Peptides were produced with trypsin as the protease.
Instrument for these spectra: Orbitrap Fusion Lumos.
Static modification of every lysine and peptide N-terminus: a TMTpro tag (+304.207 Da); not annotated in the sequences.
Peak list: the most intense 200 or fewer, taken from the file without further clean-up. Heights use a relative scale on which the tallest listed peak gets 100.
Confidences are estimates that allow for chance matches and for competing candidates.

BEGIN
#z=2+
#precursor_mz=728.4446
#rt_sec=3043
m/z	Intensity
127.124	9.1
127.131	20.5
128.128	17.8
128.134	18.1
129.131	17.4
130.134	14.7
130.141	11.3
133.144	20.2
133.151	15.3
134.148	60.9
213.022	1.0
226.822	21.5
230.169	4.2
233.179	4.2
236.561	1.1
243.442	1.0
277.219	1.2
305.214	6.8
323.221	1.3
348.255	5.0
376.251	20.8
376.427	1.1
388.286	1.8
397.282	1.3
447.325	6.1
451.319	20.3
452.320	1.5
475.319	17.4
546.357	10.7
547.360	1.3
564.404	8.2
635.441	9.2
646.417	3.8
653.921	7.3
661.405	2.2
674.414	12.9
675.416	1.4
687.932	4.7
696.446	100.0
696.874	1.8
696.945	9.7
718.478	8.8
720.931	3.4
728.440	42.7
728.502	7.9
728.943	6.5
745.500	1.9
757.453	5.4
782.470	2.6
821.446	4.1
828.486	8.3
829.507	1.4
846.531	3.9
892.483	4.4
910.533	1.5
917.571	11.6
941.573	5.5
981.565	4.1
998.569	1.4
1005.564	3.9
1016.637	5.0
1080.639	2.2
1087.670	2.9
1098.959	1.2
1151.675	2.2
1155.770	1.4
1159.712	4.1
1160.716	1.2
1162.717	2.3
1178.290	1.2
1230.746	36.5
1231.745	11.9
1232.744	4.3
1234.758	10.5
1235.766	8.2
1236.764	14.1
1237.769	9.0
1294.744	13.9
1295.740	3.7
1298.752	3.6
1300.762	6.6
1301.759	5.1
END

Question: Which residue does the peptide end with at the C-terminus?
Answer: Lysine, i.e. K.

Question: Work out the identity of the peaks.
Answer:
- tag reporter, 127.124
- tag reporter, 127.131
- tag reporter, 128.128
- tag reporter, 128.134
- tag reporter, 129.131
- tag reporter, 130.134
- tag reporter, 130.141
- tag reporter, 133.144
- tag reporter, 133.151
- tag reporter, 134.148
- cleaved tag, 305.214
- a1, 348.255
- b1, 376.251
- a2, 447.325
- y1, 451.319
- y1 isotope, 452.320
- b2, 475.319
- b3, 546.357
- b3 isotope, 547.360
- y2, 564.404
- y3, 635.441
- a4, 646.417
- b4, 674.414
- b4 isotope, 675.416
- precursor-CH4SO^2, 696.446
- precursor-CH4SO^2 isotope, 696.945
- y4-CH4SO, 718.478
- precursor^2, 728.440
- precursor^2 isotope, 728.943
- b5-CH4SO, 757.453
- y4, 782.470
- b5, 821.446
- b6-CH4SO, 828.486
- y5-CH4SO, 846.531
- b6, 892.483
- y5, 910.533
- y6-CH4SO, 917.571
- b7-CH4SO, 941.573
- y6, 981.565
- b7, 1005.564
- y7-CH4SO, 1016.637
- y7, 1080.639

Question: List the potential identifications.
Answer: {"AVAQM(ox)ALK": 0.99}

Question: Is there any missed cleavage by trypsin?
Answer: None present.

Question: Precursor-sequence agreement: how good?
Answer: The theoretical value, m/z 728.4461, yields a relative error of -2.0 ppm.